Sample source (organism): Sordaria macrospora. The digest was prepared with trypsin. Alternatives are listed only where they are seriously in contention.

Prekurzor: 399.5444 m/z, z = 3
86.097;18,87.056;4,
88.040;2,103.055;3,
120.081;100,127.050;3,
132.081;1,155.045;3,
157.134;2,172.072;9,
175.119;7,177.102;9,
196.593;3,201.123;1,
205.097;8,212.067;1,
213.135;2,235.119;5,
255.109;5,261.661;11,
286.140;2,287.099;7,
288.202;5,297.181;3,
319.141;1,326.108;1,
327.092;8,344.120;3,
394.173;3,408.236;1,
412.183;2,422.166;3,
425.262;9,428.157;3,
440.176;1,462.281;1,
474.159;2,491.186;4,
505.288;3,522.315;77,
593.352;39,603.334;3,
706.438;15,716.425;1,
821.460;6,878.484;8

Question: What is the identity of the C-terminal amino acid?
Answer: Arginine [R].

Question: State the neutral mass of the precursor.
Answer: The value is 1195.611 Da, the product of (m/z − 1.00728) and 3.

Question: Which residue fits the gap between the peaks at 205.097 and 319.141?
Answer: The separation is 114.044, consistent with asparagine (N) at residue mass 114.043.

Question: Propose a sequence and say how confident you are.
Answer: FGNGDIAPHIR, 99%

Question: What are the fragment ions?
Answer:
175.119 → y1
288.202 → y2
425.262 → y3
213.135 → y3++
522.315 → y4
261.661 → y4++
593.352 → y5
297.181 → y5++
706.438 → y6
821.460 → y7
878.484 → y8
205.097 → b2
319.141 → b3
491.186 → b5
408.236 → y3-NH3
505.288 → y4-NH3
474.159 → b5-NH3
177.102 → a2
172.072 → GN internal
235.119 → PH internal
286.140 → GDI internal
287.099 → NGD internal
344.120 → GNGD internal
86.097 → immonium L/I
87.056 → immonium N
88.040 → immonium D
120.081 → immonium F

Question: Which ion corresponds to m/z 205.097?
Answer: At m/z 205.097 the ion is b2, which denotes the first 2 residues (FG), charge 1+.

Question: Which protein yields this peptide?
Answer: AAA+ ATPase domain-containing protein (SMACR_02851, A0A8S8ZX32), residues 391 to 401.

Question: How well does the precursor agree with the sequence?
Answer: m/z calculated: 399.5439. Resulting error: +1.3 ppm.